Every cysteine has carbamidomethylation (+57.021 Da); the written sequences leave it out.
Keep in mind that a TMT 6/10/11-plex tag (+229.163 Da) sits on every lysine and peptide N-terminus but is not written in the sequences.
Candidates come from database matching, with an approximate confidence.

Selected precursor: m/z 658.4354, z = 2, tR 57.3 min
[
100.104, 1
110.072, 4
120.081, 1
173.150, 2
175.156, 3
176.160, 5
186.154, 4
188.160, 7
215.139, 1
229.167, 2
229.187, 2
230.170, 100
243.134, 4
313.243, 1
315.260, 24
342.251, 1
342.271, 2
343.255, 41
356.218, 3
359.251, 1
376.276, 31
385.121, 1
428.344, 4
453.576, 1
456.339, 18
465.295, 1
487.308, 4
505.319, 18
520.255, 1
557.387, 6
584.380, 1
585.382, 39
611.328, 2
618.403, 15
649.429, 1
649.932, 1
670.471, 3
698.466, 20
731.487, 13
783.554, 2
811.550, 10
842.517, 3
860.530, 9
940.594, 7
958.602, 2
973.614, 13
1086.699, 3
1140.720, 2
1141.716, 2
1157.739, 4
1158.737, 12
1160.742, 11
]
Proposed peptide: IIEIIEK
Estimated probability: 0.65
Other candidates: LIELLEK (confidence 0.25); ILELIEK (confidence 0.05)
I/L variants: identical fragment masses.
Fragment assignments (top candidate): 230.170 cleaved tag; 343.255 b1; 585.382 b3; 376.276 y1; 315.260 a1; 698.466 b4; 505.319 y2; 456.339 b2; 618.403 y3; 731.487 y4; 973.614 y6; 811.550 b5; 860.530 y5; 940.594 b6; 557.387 a3; 428.344 a2; 243.134 int(IE); 487.308 y6²⁺; 842.517 y5-H2O; 356.218 int(IEI); 670.471 a4; 783.554 a5; 359.251 y1-NH3; 649.932 precursor-H2O²⁺ iso1; 649.429 precursor-H2O²⁺; 215.139 int(IE-CO)

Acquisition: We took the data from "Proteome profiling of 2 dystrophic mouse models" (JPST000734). Origin (species): Mus musculus. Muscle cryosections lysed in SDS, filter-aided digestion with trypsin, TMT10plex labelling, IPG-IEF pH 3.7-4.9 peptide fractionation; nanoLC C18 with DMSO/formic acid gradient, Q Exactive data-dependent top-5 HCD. The sample: strain: C57BL/6 background; material: tibialis anterior muscle; health: mixed: healthy and Duchenne muscular dystrophy models; time: 80 weeks of age; multiplexed genotypes: wild type, mdx, mdx52 (3 mice each); fraction: IEF fraction 56. Peptides were generated by digestion with trypsin. The measurements used Q Exactive as the mass spectrometer and HCD for fragmentation.